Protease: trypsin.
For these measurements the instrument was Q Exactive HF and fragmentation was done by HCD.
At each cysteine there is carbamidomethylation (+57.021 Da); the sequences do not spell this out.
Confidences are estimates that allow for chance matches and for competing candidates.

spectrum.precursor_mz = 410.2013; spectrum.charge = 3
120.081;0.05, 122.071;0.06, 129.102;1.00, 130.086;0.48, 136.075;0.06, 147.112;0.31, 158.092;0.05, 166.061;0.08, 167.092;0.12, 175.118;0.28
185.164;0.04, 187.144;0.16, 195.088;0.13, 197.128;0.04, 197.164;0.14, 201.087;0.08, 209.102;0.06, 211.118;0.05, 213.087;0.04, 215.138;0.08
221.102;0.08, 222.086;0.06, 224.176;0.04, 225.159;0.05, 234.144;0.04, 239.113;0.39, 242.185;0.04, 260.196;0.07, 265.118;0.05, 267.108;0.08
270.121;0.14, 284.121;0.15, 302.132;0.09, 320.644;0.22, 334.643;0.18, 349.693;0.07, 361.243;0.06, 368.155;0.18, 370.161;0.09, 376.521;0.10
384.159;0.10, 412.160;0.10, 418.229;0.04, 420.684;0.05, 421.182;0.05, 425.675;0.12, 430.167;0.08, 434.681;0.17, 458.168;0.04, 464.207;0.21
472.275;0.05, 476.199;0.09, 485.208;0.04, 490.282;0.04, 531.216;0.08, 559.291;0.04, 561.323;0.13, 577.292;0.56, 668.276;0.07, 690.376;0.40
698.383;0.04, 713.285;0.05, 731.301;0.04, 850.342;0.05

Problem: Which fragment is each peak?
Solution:
y1-H2O	129.102
y1-NH3	130.086
imm Y	136.075
y1	147.112
a2	211.118
b2-H2O	221.102
b2	239.113
y2-H2O	242.185
y2	260.196
internal-AET	302.132
b5(2+)	334.643
y6(2+)	349.693
y3	361.243
b3	368.155
b6(2+)	370.161
y9(3+)	376.521
b7-H2O(2+)	425.675
b7(2+)	434.681
y4-H2O	472.275
b8-H2O(2+)	476.199
b8(2+)	485.208
y4	490.282
b4	531.216
y5	561.323
b5	668.276
y6	698.383
b7-H2O	850.342

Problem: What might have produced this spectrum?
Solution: THEYHAETIK, probability 99%